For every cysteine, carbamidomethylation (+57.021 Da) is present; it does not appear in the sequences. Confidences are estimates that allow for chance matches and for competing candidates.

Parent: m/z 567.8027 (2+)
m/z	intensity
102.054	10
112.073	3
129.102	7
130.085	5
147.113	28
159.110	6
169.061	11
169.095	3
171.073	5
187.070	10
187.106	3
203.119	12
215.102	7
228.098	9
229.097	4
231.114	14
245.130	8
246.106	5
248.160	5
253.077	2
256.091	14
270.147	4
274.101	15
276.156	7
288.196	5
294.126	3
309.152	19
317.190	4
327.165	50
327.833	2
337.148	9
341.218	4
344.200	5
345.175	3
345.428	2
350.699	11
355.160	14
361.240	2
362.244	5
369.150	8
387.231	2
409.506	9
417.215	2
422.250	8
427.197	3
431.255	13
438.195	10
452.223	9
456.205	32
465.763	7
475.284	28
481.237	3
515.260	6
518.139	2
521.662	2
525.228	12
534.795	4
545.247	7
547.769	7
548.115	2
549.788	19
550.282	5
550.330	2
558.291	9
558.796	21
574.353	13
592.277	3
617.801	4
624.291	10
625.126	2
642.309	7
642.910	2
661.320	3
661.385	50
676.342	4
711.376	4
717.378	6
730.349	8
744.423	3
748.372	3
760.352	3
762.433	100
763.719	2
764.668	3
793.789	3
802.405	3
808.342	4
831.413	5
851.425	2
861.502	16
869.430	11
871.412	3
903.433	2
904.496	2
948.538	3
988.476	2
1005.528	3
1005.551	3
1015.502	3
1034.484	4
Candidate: EGSVTSVNLTK
Reliability: high, 99%
Chemical formula: C47H83N13O19 | Calculated monoisotopic mass: 1133.5928 Da | Share of listed intensity explained: 53% | Bonds covered: 10 of 10 | Taxon: Homo sapiens | Neutral mass: 1133.591 Da
Peak assignments:
147.113,y1 +K
248.160,y2 +T
361.240,y3 +L
475.284,y4 +N
574.353,y5 +V
661.385,y6 +S
762.433,y7 +T
861.502,y8 +V
431.255,y8 2+
948.538,y9 +S
1005.551,y10 +G
187.070,b2 +EG
274.101,b3 +S
988.476,b10
129.102,y1-H2O
130.085,y1-NH3
744.423,y7-H2O
422.250,y8-H2O 2+
465.763,y9-H2O 2+
169.061,b2-H2O
256.091,b3-H2O
355.160,b4-H2O
456.205,b5-H2O
642.309,b7-H2O
869.430,b9-H2O
102.054,a1
246.106,a3
558.796,precursor-H2O 2+
159.110,SV-CO internal
169.095,SV-H2O internal
187.106,SV internal
345.175,GSVT internal

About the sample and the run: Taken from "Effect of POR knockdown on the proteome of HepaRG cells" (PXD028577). Organism of origin: Homo sapiens. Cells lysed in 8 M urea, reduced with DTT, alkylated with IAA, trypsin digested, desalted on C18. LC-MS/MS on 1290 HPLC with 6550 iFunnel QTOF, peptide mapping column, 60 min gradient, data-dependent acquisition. Experimental condition: strain: HepaRG; material: differentiated HepaRG cells; genotype: vector control. Protease used: trypsin. Acquisition instrument: 6550 iFunnel Q-TOF LC/MS.